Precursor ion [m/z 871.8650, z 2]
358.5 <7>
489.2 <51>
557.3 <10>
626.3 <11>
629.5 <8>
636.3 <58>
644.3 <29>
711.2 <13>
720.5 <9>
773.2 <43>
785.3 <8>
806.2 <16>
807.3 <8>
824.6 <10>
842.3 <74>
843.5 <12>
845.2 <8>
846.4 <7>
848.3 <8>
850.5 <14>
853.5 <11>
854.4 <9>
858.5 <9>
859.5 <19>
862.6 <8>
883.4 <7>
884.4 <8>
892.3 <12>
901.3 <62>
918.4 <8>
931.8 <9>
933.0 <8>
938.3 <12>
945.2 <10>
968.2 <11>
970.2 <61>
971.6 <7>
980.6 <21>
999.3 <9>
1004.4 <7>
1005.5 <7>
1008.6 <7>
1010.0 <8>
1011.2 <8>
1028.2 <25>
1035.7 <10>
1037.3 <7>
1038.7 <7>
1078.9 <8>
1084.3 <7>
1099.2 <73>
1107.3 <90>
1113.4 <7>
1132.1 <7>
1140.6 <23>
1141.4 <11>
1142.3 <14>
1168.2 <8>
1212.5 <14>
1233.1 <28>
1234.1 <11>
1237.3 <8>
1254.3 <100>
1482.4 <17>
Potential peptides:
- WESQIEQGC[Methylthio]FPMEL: confident
Modified residues: methylthio (MMTS) blocking on C9 | Elemental formula: C76H111N17O24S3 | Calculated monoisotopic mass: 1741.7150 Da | Mass error: +0.3 ppm | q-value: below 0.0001 | Protein: Cytochrome c oxidase subunit (BEMITA_LOCUS4283, A0A9P0A614) | Protein positions: 74-87 | Observed mass: 1741.715 Da | Order not fixed by the main ion series: W1-Q4, P11-M12, E13-L14
What each peak is: 489.2 -> y4 | 626.3 -> b5-H2O | 636.3 -> y5 | 644.3 -> b5 | 773.2 -> b6 | 785.3 -> y6 | 842.3 -> y7 | 843.5 -> y7+i | 862.6 -> precursor-H2O²⁺ | 883.4 -> b7-H2O | 884.4 -> b7-NH3 | 901.3 -> b7 | 970.2 -> y8 | 1099.2 -> y9 | 1107.3 -> b9 | 1212.5 -> y10 | 1237.3 -> b10-NH3 | 1254.3 -> b10 | 1482.4 -> b12

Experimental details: Derived from Bemisia tabaci. Experimental condition: material: whole adult insects; medium: cotton seedlings. Cleavage enzyme: trypsin. Acquired on LTQ Orbitrap Velos. Fragment masses are of low resolution, good to about 0.5 m/z.